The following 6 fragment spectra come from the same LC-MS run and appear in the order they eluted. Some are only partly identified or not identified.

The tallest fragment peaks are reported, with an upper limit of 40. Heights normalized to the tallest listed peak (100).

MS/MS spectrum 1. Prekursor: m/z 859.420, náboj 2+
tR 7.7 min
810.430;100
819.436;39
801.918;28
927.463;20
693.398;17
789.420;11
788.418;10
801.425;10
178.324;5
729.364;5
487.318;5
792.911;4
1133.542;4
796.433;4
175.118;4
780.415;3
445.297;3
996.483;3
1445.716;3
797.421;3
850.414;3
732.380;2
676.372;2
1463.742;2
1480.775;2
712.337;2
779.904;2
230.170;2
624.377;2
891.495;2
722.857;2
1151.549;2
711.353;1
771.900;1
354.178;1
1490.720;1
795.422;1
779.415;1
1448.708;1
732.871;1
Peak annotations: 175.118 y_1 +R | 729.364 y_6 | 927.463 y_8 +PT | 487.318 b_2 +[TMT6plex]-TR | 624.377 b_3 +H | 711.353 y_6-H2O | 712.337 y_6-NH3 | 996.483 y_9-H3PO4 | 1133.542 y_10-H3PO4 | 693.398 b_4-H3PO4 | 891.495 b_6-H3PO4 | 810.430 precursor-H3PO4²⁺ | 850.414 precursor-H2O²⁺ | 354.178 int(PQQ) | 230.170 tag ion
Top hit: [TMT6plex]-TRHS[Phospho]PTPQQSNR (prob. 0.90)
Modifications: a TMT 6/10/11-plex tag on the N-terminus and phosphorylation on S4 | Molecular formula: C64[13C]4H114N24[15N]O25P | Matched intensity: 54% | From protein: Serine/arginine repetitive matrix protein 1 (Srrm1, Q52KI8) | Position in protein: 409-420 | Species: Mus musculus

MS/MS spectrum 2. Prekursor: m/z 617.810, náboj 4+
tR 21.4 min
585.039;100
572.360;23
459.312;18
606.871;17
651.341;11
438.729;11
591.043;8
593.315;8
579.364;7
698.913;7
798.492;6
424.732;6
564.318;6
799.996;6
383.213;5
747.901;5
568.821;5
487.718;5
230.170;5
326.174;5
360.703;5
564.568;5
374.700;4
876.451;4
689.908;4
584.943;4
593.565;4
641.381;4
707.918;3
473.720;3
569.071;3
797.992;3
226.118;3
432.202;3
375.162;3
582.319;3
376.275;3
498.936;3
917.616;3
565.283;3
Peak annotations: 376.275 y_1 +K[TMT6plex] | 917.616 y_4 +PSK[TMT6plex] | 459.312 y_4²⁺ | 572.360 y_6²⁺ +PE | 747.901 y_9²⁺ +PSS[Phospho] | 498.936 y_9³⁺ | 582.319 b_3 +[TMT6plex]-QSH | 375.162 b_4²⁺ +S[Phospho] | 487.718 b_6²⁺ +PQ | 606.871 y_7-H3PO4²⁺ | 698.913 y_9-H3PO4²⁺ | 651.341 b_4-H3PO4 | 326.174 b_4-H3PO4²⁺ | 374.700 b_5-H3PO4²⁺ | 876.451 b_6-H3PO4 | 438.729 b_6-H3PO4²⁺ | 593.315 precursor-H3PO4⁴⁺ | 226.118 int(PQ) | 230.170 tag ion | 593.565 precursor-H3PO4⁴⁺+i
Top hit: [TMT6plex]-QSHS[Phospho]PQPSS[Phospho]PEPSK[TMT6plex]K[TMT6plex] (prob. 0.90)
Modifications: a TMT 6/10/11-plex tag on the N-terminus, phosphorylation on S4, phosphorylation on S9, a TMT 6/10/11-plex tag on K14 and a TMT 6/10/11-plex tag on K15 | Molecular formula: C92[13C]12H171N24[15N]3O37P2 | Matched intensity: 44% | From protein: Junctophilin-1 (Jph1, Q9ET80) | Position in protein: 472-486 | Species: Mus musculus

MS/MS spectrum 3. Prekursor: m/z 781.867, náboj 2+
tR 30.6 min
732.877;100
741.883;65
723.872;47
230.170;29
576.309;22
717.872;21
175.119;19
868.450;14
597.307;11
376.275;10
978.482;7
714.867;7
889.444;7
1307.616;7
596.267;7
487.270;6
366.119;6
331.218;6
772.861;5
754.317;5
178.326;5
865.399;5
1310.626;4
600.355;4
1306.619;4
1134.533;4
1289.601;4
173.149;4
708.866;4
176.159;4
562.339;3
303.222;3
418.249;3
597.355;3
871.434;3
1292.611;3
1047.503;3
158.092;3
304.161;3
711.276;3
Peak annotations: 175.119 y_1 +R | 576.309 y_5 | 865.399 y_8 +SSD | 978.482 y_9 +L | 331.218 b_1 +[TMT6plex]-T | 418.249 b_2 +S | 158.092 y_1-NH3 | 1047.503 y_10-H3PO4 | 1134.533 y_11-H3PO4 | 487.270 b_3-H3PO4 | 600.355 b_4-H3PO4 | 889.444 b_7-H3PO4 | 303.222 a_1 | 732.877 precursor-H3PO4²⁺ | 772.861 precursor-H2O²⁺ | 230.170 tag ion
Top hit: [TMT6plex]-TSS[Phospho]LSSDSSNLR (prob. 0.98)
Modifications: a TMT 6/10/11-plex tag on the N-terminus and phosphorylation on S3 | Molecular formula: C56[13C]4H105N17[15N]O28P | Matched intensity: 48% | From protein: Dysbindin domain-containing protein 2 (Dbndd2, Q9CRD4) | Position in protein: 115-126 | Species: Mus musculus

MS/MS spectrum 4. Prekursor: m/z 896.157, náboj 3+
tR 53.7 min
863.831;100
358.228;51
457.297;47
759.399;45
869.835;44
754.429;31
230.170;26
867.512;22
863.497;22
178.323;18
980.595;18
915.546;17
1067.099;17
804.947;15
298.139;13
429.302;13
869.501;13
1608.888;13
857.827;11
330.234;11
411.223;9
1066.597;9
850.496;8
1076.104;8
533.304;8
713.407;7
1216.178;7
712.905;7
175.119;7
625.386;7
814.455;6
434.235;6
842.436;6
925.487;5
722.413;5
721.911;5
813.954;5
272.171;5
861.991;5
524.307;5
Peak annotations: 175.119 y_1 +R | 434.235 y_4 +TAS | 533.304 y_5 +V | 759.399 y_7 +PE | 358.228 b_1 +[TMT6plex]-Q | 457.297 b_2 +V | 625.386 b_4 +PA | 754.429 b_5 +E | 867.512 b_6 +I | 980.595 b_7 +L | 842.436 y_8-H3PO4 | 712.905 y_11-H3PO4²⁺ | 1608.888 y_13-H3PO4 | 804.947 y_13-H3PO4²⁺ | 1066.597 y_18-H3PO4²⁺ | 915.546 b_13-H3PO4²⁺ | 330.234 a_1 | 429.302 a_2 | 863.497 precursor-H3PO4³⁺ | 298.139 int(PAE) | 411.223 int(PAEI) | 524.307 int(PAEIL) | 230.170 tag ion | 713.407 y_11-H3PO4²⁺+i | 1067.099 y_18-H3PO4²⁺+i
Top hit: [TMT6plex]-QVPAEILPSPQK[TMT6plex]T[Phospho]PEVTASR (prob. 0.80); [TMT6plex]-QVPAEILPS[Phospho]PQK[TMT6plex]TPEVTASR (prob. 0.15)
The site of the modification is ambiguous.
From protein: Nascent polypeptide-associated complex subunit alpha, muscle-specific form (Naca, P70670) | Position in protein: 782-801 | Species: Mus musculus

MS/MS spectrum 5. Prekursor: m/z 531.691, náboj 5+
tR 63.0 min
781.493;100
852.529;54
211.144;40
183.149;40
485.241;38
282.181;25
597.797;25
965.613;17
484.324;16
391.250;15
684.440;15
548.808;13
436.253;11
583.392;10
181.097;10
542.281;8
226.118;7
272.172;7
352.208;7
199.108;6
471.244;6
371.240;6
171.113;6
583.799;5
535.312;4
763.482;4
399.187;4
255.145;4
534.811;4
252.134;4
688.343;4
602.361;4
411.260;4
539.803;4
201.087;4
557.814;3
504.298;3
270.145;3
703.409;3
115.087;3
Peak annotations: 272.172 y_2 +PR | 371.240 y_3 +V | 484.324 y_4 +L | 583.392 y_5 +V | 684.440 y_6 +T | 781.493 y_7 +P | 391.250 y_7²⁺ | 852.529 y_8 +A | 965.613 y_9 +L | 485.241 b_6²⁺ | 597.797 b_8²⁺ +PQ | 255.145 y_2-NH3 | 763.482 y_7-H2O | 602.361 b_3-H2O | 703.409 b_4-H3PO4 | 352.208 b_4-H3PO4²⁺ | 436.253 b_6-H3PO4²⁺ | 548.808 b_8-H3PO4²⁺ | 171.113 int(PT-CO) | 181.097 int(PT-H2O) | 183.149 int(PL-CO) | 199.108 int(PT) | 201.087 int(AE) | 211.144 int(PL) | 226.118 int(PQ) | 252.134 int(PTA-H2O) | 270.145 int(PTA) | 282.181 int(PLA) | 399.187 int(PTAE) | 411.260 int(PTVL)
Top hit: [TMT6plex]-RFST[Phospho]PAPQPTAEPLAPTVLVPR (prob. 0.70); [TMT6plex]-RFS[Phospho]TPAPQPTAEPLAPTVLVPR (prob. 0.25)
The site of the modification is ambiguous.
From protein: Synaptopodin 2-like protein (Synpo2l, Q8BWB1) | Position in protein: 888-909 | Species: Mus musculus

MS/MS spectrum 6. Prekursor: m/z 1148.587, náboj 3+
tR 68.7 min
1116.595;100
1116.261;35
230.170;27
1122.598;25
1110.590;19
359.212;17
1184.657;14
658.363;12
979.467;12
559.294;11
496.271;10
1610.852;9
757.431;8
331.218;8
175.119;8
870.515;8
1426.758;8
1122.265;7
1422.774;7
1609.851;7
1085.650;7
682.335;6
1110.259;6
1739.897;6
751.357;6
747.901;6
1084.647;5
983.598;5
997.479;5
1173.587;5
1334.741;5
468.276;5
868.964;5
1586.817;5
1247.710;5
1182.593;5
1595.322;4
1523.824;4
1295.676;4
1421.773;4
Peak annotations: 175.119 y_1 +R | 559.294 y_5 | 658.363 y_6 +V | 757.431 y_7 +V | 870.515 y_8 +L | 983.598 y_9 +L | 1084.647 y_10 +T | 1247.710 y_11 +Y | 1334.741 y_12 +S | 1421.773 y_13 +S | 1609.851 y_15 +ST | 359.212 b_1 +[TMT6plex]-E | 496.271 b_2 +H | 682.335 b_4 +GE | 997.479 b_7 +SLD | 751.357 b_5-H2O | 979.467 b_7-H2O | 747.901 b_10-H3PO4²⁺ | 868.964 b_12-H3PO4²⁺ | 331.218 a_1 | 468.276 a_2 | 230.170 tag ion | 1085.650 y_10+i | 1422.774 y_13+i | 1610.852 y_15+i
Top hit: [TMT6plex]-EHGESLDK[TMT6plex]AS[Phospho]IESTSSYTLLVVGNVNR (prob. 0.85); [TMT6plex]-EHGES[Phospho]LDK[TMT6plex]ASIESTSSYTLLVVGNVNR (prob. 0.15)
The site of the modification is ambiguous.
Modifications: a TMT 6/10/11-plex tag on the N-terminus, a TMT 6/10/11-plex tag on K8 and phosphorylation on S10 | Molecular formula: C139[13C]8H242N37[15N]2O53P | Matched intensity: 46% | From protein: Titin (Ttn, A2ASS6) | Position in protein: 23686-23712 | Species: Mus musculus

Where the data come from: The sample was sourced from Mus musculus. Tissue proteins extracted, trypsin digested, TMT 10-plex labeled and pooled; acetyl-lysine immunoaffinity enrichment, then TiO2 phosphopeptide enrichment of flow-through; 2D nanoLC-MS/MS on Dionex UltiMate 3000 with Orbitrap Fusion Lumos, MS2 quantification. Sample details: strain: C57BL/6J; material: quadriceps muscle; extract: TiO2 phosphopeptide enrichment (acetyl-lysine flow-through); sex: female; mixed groups: young, aged, aged + Corylin, pooled reference. Enzymatic digestion was performed using trypsin. Instrument used: Orbitrap Fusion Lumos.